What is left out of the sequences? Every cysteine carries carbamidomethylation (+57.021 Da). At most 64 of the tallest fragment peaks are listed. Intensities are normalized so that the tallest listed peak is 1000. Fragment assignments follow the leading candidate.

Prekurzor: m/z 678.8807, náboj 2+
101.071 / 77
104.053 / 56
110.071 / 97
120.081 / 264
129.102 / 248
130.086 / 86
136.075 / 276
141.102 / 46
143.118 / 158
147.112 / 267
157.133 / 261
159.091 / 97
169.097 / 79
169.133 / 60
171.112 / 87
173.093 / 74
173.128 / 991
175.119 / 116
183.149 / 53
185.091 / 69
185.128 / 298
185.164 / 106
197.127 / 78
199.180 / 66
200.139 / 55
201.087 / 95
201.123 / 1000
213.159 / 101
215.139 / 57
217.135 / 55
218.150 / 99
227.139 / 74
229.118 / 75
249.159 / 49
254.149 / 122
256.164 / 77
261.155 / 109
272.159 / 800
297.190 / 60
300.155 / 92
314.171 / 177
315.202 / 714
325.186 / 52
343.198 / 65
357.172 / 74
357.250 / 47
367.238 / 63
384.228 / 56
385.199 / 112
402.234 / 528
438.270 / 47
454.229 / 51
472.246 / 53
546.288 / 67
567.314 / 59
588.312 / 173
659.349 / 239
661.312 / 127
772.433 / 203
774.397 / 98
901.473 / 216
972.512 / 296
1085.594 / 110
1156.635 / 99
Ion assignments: 129.10 is y1-18, 130.09 is y1-17, 141.10 is PA-28 internal, 147.11 is y1, 157.13 is LA-28 internal, 159.09 is W immonium, 169.10 is PA internal, 173.09 is AE-28 internal, 173.13 is a2, 185.09 is SP internal, 185.13 is LA internal, 200.14 is y2-18, 201.09 is AE internal, 201.12 is b2, 218.15 is y2, 254.15 is b3-18, 256.16 is ALA internal, 272.16 is b3, 297.19 is y3-18, 314.17 is LAE internal, 315.20 is y3, 402.23 is y4, 438.27 is b5-18, 567.31 is b6-18, 588.31 is y5, 659.35 is y6, 772.43 is y7, 901.47 is y8, 972.51 is y9, 1085.59 is y10, 1156.64 is y11
Rank 1: SLALAEIAWSPAK
Estimated confidence: 99%
Elemental formula: C63H101N15O18; Calculated mass: 1355.7449 Da; Explained intensity: 72%; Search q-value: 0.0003; Observed mass: 1355.747 Da; Residues whose order the peaks leave open: S1-L2

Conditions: Experimental condition: organism: human gut metagenome; material: feces. The proteins underwent trypsin digestion. Instrument: Q Exactive HF.